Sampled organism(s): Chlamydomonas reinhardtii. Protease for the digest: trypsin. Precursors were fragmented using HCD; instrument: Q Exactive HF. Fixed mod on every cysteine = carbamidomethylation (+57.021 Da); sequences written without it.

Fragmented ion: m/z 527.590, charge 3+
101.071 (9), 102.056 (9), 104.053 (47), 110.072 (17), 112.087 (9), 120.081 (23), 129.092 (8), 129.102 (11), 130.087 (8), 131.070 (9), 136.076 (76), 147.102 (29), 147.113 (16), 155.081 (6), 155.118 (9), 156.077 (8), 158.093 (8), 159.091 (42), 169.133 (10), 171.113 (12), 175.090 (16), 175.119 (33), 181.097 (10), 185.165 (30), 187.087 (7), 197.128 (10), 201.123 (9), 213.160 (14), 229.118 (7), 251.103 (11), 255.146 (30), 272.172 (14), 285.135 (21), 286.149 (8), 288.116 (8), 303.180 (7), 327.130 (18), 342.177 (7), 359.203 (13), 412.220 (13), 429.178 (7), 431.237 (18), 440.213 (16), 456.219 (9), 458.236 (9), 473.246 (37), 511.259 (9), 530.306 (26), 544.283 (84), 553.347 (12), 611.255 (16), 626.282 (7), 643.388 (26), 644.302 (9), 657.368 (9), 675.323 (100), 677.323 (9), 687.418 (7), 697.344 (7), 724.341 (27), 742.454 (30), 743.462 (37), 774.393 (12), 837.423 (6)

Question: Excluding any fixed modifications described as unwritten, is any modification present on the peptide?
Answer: None to report.

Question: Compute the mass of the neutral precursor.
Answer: First m/z − 1.00728, then × 3: 1579.748 Da.

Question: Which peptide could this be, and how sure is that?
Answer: LGWTADYVMANSPR (99%)

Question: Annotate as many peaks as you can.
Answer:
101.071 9 n/a
102.056 9 n/a
104.053 47 imm M
110.072 17 n/a
112.087 9 imm R-NH3
120.081 23 n/a
129.092 8 n/a
129.102 11 n/a
130.087 8 n/a
131.070 9 n/a
136.076 76 imm Y
147.102 29 n/a
147.113 16 n/a
155.081 6 n/a
155.118 9 n/a
156.077 8 n/a
158.093 8 y(1)-NH3
159.091 42 imm W
169.133 10 n/a
171.113 12 b(2)
175.090 16 n/a
175.119 33 y(1)
181.097 10 n/a
185.165 30 n/a
187.087 7 n/a
197.128 10 n/a
201.123 9 n/a
213.160 14 n/a
229.118 7 n/a
251.103 11 n/a
255.146 30 y(2)-NH3
272.172 14 y(2)
285.135 21 n/a
286.149 8 n/a
288.116 8 n/a
303.180 7 n/a
327.130 18 n/a
342.177 7 y(3)-NH3
359.203 13 y(3)
412.220 13 n/a
429.178 7 n/a
431.237 18 n/a
440.213 16 n/a
456.219 9 y(4)-NH3
458.236 9 b(4)
473.246 37 y(4)
511.259 9 b(5)-H2O
530.306 26 n/a
544.283 84 y(5)
553.347 12 n/a
611.255 16 n/a
626.282 7 n/a
643.388 26 n/a
644.302 9 b(6)
657.368 9 n/a
675.323 100 y(6)
677.323 9 n/a
687.418 7 n/a
697.344 7 n/a
724.341 27 n/a
742.454 30 n/a
743.462 37 n/a
774.393 12 y(7)
837.423 6 n/a

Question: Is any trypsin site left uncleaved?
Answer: Zero missed sites.